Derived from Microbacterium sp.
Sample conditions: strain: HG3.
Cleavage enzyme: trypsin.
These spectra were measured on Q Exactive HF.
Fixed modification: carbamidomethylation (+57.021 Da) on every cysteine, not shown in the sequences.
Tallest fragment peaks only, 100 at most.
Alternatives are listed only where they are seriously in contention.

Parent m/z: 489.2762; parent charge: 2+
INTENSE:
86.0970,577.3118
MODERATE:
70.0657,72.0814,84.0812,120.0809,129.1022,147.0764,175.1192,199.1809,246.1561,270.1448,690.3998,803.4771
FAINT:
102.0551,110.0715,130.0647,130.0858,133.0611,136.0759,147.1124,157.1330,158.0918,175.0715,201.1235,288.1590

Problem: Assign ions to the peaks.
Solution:
ion	m/z
Imm-L/I	86.0970
a2	147.0764
y1-NH3	158.0918
b2	175.0715
y1	175.1192
int SL	201.1235
y2	246.1561
b3-H2O	270.1448
b3	288.1590
y5	577.3118
y6	690.3998
y7	803.4771

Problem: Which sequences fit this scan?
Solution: SSLLSMIAR (prob. 99%)

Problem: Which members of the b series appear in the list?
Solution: b2 and b3.

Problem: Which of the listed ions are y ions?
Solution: y1, y2, y5, y6 and y7.

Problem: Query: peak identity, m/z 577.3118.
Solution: m/z 577.3118 is due to y5, that is, the last 5 residues (SMIAR), charge 1+.

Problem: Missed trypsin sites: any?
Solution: None were missed.